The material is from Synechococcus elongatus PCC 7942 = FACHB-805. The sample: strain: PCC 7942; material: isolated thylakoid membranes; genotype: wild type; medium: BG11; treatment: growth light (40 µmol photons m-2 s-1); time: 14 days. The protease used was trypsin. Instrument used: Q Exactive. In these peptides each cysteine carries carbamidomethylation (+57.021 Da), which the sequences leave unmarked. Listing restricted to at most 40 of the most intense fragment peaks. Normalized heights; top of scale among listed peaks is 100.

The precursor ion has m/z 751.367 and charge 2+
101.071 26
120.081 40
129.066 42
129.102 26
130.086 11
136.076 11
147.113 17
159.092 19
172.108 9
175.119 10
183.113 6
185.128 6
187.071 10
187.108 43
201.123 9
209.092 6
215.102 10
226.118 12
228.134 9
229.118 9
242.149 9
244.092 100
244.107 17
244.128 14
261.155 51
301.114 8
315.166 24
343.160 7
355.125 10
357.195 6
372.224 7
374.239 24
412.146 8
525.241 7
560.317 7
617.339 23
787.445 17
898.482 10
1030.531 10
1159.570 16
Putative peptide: GADVEDQGLGWINK
Estimated probability: 0.99
Modified residues: none
Formula: C65H100N18O23
Matched intensity: 79%
Cleavages seen: 10 of 13
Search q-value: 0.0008
Protein: Catalase-peroxidase (katG, Q31MN3)
Taxon: Synechococcus elongatus
Order taken from the database: G1-A2, D6-Q7, G8-L9
Fragment annotation: 244.092 b3 | 261.155 y2 | 187.108 internal DV-28 | 129.066 b2 | 129.102 y1-18 | 101.071 a2 | 374.239 y3 | 315.166 a4 | 617.339 y5 | 159.092 imm W | 244.107 internal GW | 147.113 y1 | 787.445 y7 | 1159.570 y10 | 244.128 y2-17 | 130.086 y1-17 | 215.102 internal DV | 1030.531 y9 | 898.482 y8-17 | 187.071 internal AD | 229.118 internal VE | 228.134 internal IN | 201.123 internal VE-28 | 301.114 internal DQG | 343.160 b4 | 560.317 y4